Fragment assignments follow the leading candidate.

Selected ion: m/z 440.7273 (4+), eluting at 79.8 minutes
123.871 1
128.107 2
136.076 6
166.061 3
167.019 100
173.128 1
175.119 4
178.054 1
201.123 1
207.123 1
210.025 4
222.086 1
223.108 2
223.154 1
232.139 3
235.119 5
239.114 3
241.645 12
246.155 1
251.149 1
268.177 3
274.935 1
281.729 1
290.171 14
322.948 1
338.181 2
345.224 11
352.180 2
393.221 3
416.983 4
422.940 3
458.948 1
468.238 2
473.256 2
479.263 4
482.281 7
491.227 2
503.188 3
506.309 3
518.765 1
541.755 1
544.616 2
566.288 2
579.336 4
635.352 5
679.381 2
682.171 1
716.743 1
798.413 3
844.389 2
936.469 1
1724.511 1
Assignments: 136.076 Y immonium, 173.128 a2, 175.119 y1, 201.123 b2, 232.139 y2, 241.645 y4++, 290.171 y5++, 338.181 b3, 345.224 y3, 479.263 internal HDLL, 482.281 y4, 503.188 internal HSYD, 566.288 b5, 579.336 y5, 679.381 b6, 798.413 b7-H2O
Rank 1: VTHDLLHSYDPHIGR 99%
Theoretical neutral mass: 1758.8802 Da | Precursor error: -0.0 ppm | Intensity explained: 31% | Cleavages seen: 9 of 14 | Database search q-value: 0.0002 | Measured neutral mass: 1758.880 Da | Order not fixed by the main ion series: V1-T2, D4-L5, H7-D10

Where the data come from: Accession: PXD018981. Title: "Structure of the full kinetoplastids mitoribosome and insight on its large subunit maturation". The study covers Leishmania tarentolae and Trypanosoma cruzi cruzi. Digestion: trypsin. Instrument of acquisition: Q Exactive.